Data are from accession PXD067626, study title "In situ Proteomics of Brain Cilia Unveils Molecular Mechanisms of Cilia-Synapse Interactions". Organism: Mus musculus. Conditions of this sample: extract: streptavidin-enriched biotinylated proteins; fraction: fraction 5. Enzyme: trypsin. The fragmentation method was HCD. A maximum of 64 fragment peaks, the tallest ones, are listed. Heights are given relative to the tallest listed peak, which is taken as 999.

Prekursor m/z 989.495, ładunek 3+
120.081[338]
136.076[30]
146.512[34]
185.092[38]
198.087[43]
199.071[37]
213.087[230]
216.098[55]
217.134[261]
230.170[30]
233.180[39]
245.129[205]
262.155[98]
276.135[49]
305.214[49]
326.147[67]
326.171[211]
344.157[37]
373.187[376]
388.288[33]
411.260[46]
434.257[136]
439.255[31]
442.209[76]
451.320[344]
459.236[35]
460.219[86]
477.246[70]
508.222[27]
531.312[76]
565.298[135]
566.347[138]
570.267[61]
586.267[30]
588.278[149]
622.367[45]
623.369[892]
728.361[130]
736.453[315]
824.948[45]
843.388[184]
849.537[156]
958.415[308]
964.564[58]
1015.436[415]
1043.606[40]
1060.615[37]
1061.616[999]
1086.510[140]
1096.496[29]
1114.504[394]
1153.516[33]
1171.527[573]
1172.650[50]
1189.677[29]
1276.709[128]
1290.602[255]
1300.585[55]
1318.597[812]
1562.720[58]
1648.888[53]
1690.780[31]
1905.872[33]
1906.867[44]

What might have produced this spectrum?
[TMTpro]-EMYDDGVGFPFQSQPDLIGDK[TMTpro]
Estimated probability: 0.99

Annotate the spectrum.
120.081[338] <Imm-F>
136.076[30] <Imm-Y>
146.512[34] <?>
185.092[38] <int PD-CO>
198.087[43] <int QS-H2O>
199.071[37] <?>
213.087[230] <int PD>
216.098[55] <int QS>
217.134[261] <int FP-CO>
230.170[30] <?>
233.180[39] <?>
245.129[205] <int FP>
262.155[98] <?>
276.135[49] <int FQ>
305.214[49] <whole tag>
326.147[67] <int QSQ-H2O>
326.171[211] <int PDL>
344.157[37] <int QSQ>
373.187[376] <int PFQ>
388.288[33] <?>
411.260[46] <?>
434.257[136] <b1>
439.255[31] <int PDLI>
442.209[76] <?>
451.320[344] <y1>
459.236[35] <?>
460.219[86] <int PFQS>
477.246[70] <?>
508.222[27] <?>
531.312[76] <y7 2+>
565.298[135] <b2>
566.347[138] <y2>
570.267[61] <?>
586.267[30] <?>
588.278[149] <int PFQSQ>
622.367[45] <?>
623.369[892] <y3>
728.361[130] <b3>
736.453[315] <y4>
824.948[45] <y12 2+>
843.388[184] <b4>
849.537[156] <y5>
958.415[308] <b5>
964.564[58] <y6>
1015.436[415] <b6>
1043.606[40] <y7-H2O>
1060.615[37] <?>
1061.616[999] <y7>
1086.510[140] <a7>
1096.496[29] <b7-H2O>
1114.504[394] <b7>
1153.516[33] <b8-H2O>
1171.527[573] <b8>
1172.650[50] <y8-NH3>
1189.677[29] <y8>
1276.709[128] <y9>
1290.602[255] <a9>
1300.585[55] <b9-H2O>
1318.597[812] <b9>
1562.720[58] <b11>
1648.888[53] <y12>
1690.780[31] <b12>
1905.872[33] <b14>
1906.867[44] <b14 isotope>